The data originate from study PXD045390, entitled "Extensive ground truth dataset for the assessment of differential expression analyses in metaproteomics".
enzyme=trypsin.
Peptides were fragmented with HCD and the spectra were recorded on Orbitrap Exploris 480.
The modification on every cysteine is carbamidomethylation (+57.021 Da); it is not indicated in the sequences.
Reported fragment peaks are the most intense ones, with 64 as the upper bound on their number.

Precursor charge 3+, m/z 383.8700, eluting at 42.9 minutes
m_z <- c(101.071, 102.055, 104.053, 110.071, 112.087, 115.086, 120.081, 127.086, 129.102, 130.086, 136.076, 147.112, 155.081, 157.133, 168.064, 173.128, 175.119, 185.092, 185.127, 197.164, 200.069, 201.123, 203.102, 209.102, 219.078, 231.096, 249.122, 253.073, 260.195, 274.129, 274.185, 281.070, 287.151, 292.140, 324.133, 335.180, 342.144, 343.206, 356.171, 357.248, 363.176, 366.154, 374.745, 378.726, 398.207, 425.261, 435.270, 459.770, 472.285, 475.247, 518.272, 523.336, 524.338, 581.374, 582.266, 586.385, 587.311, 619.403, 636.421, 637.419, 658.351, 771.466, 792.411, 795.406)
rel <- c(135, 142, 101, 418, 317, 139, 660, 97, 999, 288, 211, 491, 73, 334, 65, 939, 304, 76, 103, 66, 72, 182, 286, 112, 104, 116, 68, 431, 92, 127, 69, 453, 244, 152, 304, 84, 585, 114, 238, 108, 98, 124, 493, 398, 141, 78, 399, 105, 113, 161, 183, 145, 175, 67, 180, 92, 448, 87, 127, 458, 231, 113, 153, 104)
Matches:
1. SLGPHAPDTVR 0.99
PTMs: none
Molecular formula: C49H80N16O16
Calculated mass: 1148.5938 Da
Precursor error: -4.9 ppm
Intensity explained: 24%
Backbone bonds with an ion: 6 of 10
From protein: Integrase-like protein (pRL100007, Q1M8B9)
Organism: Rhizobium johnstonii
Neutral mass: 1148.588 Da
Stretches of unproven order: S1-L2, G3-P4, P7-T9
Annotation:
110.071 immonium H
112.087 immonium R-NH3
173.128 a2
175.119 y1
201.123 b2
274.185 y2
292.140 internal GPH
363.176 internal GPHA
398.207 y7++
475.247 y9++
587.311 y5
658.351 y6
795.406 y7